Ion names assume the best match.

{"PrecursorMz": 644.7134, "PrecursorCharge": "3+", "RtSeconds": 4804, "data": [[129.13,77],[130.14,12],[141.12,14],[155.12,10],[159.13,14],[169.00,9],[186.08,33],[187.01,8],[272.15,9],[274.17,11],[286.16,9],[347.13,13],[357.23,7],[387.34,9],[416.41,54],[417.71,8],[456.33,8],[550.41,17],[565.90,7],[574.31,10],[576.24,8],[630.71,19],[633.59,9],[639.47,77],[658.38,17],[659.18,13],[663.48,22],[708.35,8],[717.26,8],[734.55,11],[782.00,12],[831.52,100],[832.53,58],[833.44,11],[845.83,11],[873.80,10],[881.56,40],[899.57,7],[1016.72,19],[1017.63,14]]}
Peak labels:
274.17 y2
387.34 y3
550.41 y4
663.48 y5
734.55 y6
831.52 y7
416.41 y7^2
1016.72 y9
658.38 y11^2
708.35 y12^2
845.83 y14^2
186.08 b3^2
899.57 b7-NH3
159.13 immonium W
832.53 y7 isotope
1017.63 y9 isotope
Possible peptides: {"(+43.01)-KAQFVWLGKPAIYLVR": 0.20, "K(+43.01)AQFVWLGKPAIYLVR": 0.10, "none of these": 0.70}
Precursor neutral mass: 1931.118 Da

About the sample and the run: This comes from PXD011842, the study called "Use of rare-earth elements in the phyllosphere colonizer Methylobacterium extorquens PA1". Organism(s): Methylorubrum extorquens PA1. The sample: strain: PA1; material: bacterial cells. Proteolysis was carried out with trypsin. Recorded with HCD fragmentation (instrument: Orbitrap Fusion). Expect fragment mass errors of up to 0.5 m/z.